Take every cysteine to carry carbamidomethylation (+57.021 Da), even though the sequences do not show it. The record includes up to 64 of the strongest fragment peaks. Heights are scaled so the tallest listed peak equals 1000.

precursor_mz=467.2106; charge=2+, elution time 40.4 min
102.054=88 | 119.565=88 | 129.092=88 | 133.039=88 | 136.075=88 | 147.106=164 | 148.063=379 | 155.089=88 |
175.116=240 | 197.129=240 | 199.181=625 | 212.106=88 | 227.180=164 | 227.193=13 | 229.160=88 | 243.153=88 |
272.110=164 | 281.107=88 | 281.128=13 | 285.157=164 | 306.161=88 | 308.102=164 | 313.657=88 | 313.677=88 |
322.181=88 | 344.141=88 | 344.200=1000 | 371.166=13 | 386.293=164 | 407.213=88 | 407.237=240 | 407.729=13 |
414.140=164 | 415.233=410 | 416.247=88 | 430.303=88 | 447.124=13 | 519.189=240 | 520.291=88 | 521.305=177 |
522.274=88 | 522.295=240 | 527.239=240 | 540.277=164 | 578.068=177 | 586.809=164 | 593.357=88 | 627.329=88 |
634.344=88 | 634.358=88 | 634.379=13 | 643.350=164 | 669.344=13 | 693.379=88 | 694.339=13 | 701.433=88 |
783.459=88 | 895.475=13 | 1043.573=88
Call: (+26.02)-IGFAPGGCE (prob. 0.90)
Theoretical neutral mass: 932.4062 Da
Intensity explained: 31%
Precursor neutral mass: 932.407 Da
Order taken from the database: I1-G2, P5-G7
What each peak is:
102.054=88 [Imm-E] | 119.565=88 [unknown] | 129.092=88 [unknown] | 133.039=88 [unknown] | 136.075=88 [unknown] | 147.106=164 [unknown] | 148.063=379 [y1] | 155.089=88 [unknown] |
175.116=240 [unknown] | 197.129=240 [b2] | 199.181=625 [unknown] | 212.106=88 [int PGG] | 227.180=164 [unknown] | 227.193=13 [unknown] | 229.160=88 [unknown] | 243.153=88 [unknown] |
272.110=164 [unknown] | 281.107=88 [unknown] | 281.128=13 [unknown] | 285.157=164 [unknown] | 306.161=88 [unknown] | 308.102=164 [y2] | 313.657=88 [unknown] | 313.677=88 [unknown] |
322.181=88 [unknown] | 344.141=88 [unknown] | 344.200=1000 [b3] | 371.166=13 [unknown] | 386.293=164 [unknown] | 407.213=88 [unknown] | 407.237=240 [unknown] | 407.729=13 [unknown] |
414.140=164 [unknown] | 415.233=410 [b4] | 416.247=88 [unknown] | 430.303=88 [unknown] | 447.124=13 [unknown] | 519.189=240 [y5] | 520.291=88 [unknown] | 521.305=177 [unknown] |
522.274=88 [unknown] | 522.295=240 [unknown] | 527.239=240 [unknown] | 540.277=164 [unknown] | 578.068=177 [unknown] | 586.809=164 [unknown] | 593.357=88 [unknown] | 627.329=88 [unknown] |
634.344=88 [unknown] | 634.358=88 [unknown] | 634.379=13 [unknown] | 643.350=164 [unknown] | 669.344=13 [unknown] | 693.379=88 [unknown] | 694.339=13 [unknown] | 701.433=88 [unknown] |
783.459=88 [unknown] | 895.475=13 [unknown] | 1043.573=88 [unknown]

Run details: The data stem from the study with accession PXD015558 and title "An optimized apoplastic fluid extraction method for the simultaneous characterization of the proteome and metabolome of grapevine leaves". Sampled organism(s): Vitis vinifera. Sample conditions: material: leaf apoplastic fluid; extract: apoplastic proteins, methanol/ammonium acetate precipitated, in-gel trypsin digest. Cleavage enzyme: trypsin. The peptides were measured on TripleTOF 6600.